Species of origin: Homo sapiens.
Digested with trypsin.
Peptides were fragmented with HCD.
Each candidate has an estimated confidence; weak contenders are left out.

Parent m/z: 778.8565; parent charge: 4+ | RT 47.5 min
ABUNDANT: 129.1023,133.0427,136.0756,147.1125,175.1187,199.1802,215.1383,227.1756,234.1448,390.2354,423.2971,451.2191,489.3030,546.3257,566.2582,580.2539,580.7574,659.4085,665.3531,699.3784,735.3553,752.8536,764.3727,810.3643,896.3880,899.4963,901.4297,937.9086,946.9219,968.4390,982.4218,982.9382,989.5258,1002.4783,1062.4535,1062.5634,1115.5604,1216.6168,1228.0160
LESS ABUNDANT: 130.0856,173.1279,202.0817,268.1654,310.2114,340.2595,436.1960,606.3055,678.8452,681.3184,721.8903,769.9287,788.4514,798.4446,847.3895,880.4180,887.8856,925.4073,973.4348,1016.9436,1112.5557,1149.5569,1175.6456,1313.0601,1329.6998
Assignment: SGNC(cam)YLDIRPRGDN(deam)GDTAC(cam)SNEIGVGVSK, good
Calculated mass: 3111.3986 Da
Bonds covered: 13 of 28
Neutral mass: 3111.397 Da
Fragment matches: 129.1023 y1-18, 130.0856 y1-17, 133.0427 imm(C(cam)), 136.0756 imm(Y), 147.1125 y1, 202.0817 SN internal, 234.1448 y2, 390.2354 y4, 489.3030 y5, 546.3257 y6, 659.4085 y7, 752.8536 b13(2+), 788.4514 y8, 810.3643 b14(2+), 896.3880 b16(2+), 937.9086 b17-18(2+), 946.9219 b17(2+), 973.4348 b18-18(2+), 989.5258 y10, 1062.4535 b19(2+), 1149.5569 y11